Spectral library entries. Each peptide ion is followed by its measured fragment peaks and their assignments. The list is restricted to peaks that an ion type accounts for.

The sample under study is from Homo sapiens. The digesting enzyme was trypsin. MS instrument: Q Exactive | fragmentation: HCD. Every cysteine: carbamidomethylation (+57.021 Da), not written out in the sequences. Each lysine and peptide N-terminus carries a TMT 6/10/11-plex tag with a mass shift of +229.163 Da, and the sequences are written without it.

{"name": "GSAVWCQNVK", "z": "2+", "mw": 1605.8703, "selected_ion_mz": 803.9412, "peaks": [[230.170, 100, "tag ion"], [287.192, 12, "b1"], [346.228, 17, "a2"], [374.224, 25, "b2"], [376.276, 84, "y1"], [417.266, 31, "a3"], [445.261, 74, "b3"], [475.344, 19, "y2"], [516.334, 33, "a4"], [544.329, 83, "b4"], [589.388, 26, "y3"], [702.415, 9, "a5"], [717.446, 18, "y4"], [730.408, 29, "b5"], [795.433, 14, "precursor-NH3^2"], [862.443, 14, "a6"], [877.476, 34, "y5"], [890.440, 20, "b6"], [1018.494, 17, "b7"], [1063.554, 34, "y6"], [1104.545, 9, "a8"], [1132.542, 29, "b8"], [1162.628, 10, "y7"], [1231.606, 16, "b9"]]}
Confidence: 99%

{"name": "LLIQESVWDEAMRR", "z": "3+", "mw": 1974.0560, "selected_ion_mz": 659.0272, "peaks": [[159.092, 50, "immonium W"], [175.119, 65, "y1"], [230.170, 63, "tag ion"], [258.109, 9, "internal QE"], [267.152, 19, "y4^2"], [315.260, 19, "a1"], [322.669, 10, "y5-H2O^2"], [331.674, 63, "y5^2"], [343.255, 47, "b1"], [456.339, 100, "b2"], [482.227, 13, "y7^2"], [516.272, 13, "y4-NH3"], [533.297, 8, "y4"], [569.423, 92, "b3"], [575.278, 18, "y9^2"], [645.314, 21, "y5-NH3"], [662.341, 22, "y5"], [697.481, 46, "b4"], [760.340, 20, "y6-NH3"], [777.368, 9, "y6"], [816.913, 12, "y13^2"], [826.524, 36, "b5"], [895.547, 22, "b6-H2O"], [913.556, 35, "b6"], [946.421, 28, "y7-NH3"], [963.446, 9, "y7"], [1012.623, 11, "b7"], [1132.523, 9, "y9-NH3"]]}
Confidence: 99%

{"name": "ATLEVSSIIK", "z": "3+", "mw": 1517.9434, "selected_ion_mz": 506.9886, "peaks": [[173.128, 8, "internal SI-CO"], [183.113, 2, "internal SI-H2O"], [201.123, 2, "internal SI"], [230.170, 17, "tag ion"], [273.212, 3, "a1"], [301.207, 8, "b1"], [374.260, 2, "a2"], [376.275, 63, "y1"], [384.244, 2, "b2-H2O"], [402.255, 20, "b2"], [487.344, 6, "a3"], [489.359, 89, "y2"], [497.329, 3, "b3-H2O"], [515.339, 31, "b3"], [602.444, 10, "y3"], [616.386, 11, "a4"], [644.381, 100, "b4"], [689.476, 9, "y4"], [715.456, 3, "a5"], [743.450, 15, "b5"], [776.507, 8, "y5"], [812.471, 11, "b6-H2O"], [830.482, 8, "b6"], [889.520, 2, "a7"], [899.503, 19, "b7-H2O"], [917.513, 5, "b7"]]}
Confidence: 99%

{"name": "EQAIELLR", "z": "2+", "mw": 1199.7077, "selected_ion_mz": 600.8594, "peaks": [[158.092, 13, "y1-NH3"], [175.119, 47, "y1"], [230.170, 100, "tag ion"], [271.176, 11, "y2-NH3"], [331.217, 5, "a1"], [359.213, 13, "b1"], [401.287, 20, "y3"], [487.271, 12, "b2"], [558.309, 25, "b3"], [671.392, 18, "b4"], [772.440, 8, "a5"], [800.435, 46, "b5"], [842.511, 12, "y7"], [913.519, 18, "b6"]]}
Confidence: 99%

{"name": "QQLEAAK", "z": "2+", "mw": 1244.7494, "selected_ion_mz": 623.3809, "peaks": [[230.170, 100, "tag ion"], [330.233, 31, "a1"], [358.228, 61, "b1"], [376.275, 42, "y1"], [447.312, 32, "y2"], [458.292, 16, "a2"], [486.287, 54, "b2"], [518.350, 45, "y3"], [571.375, 13, "a3"], [599.372, 24, "b3"], [614.375, 3, "precursor-H2O^2"], [614.868, 18, "precursor-NH3^2"], [629.381, 3, "y4-H2O"], [647.392, 30, "y4"], [700.421, 6, "a4"], [711.389, 3, "b4-NH3"], [728.413, 49, "b4"], [760.475, 31, "y5"], [771.457, 7, "a5"], [799.451, 34, "b5"], [870.486, 17, "b6"], [888.539, 28, "y6"]]}
Confidence: 99%

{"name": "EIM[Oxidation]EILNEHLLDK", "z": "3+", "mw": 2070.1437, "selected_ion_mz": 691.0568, "peaks": [[230.170, 85, "tag ion"], [376.276, 100, "y1"], [472.297, 13, "b2"], [491.304, 24, "y2"], [604.387, 52, "y3"], [684.377, 25, "b4-CH4SO"], [717.472, 29, "y4"], [748.377, 21, "b4"], [797.462, 20, "b5-CH4SO"], [861.461, 12, "b5"], [1153.633, 13, "b8-CH4SO"]]}
Confidence: 99%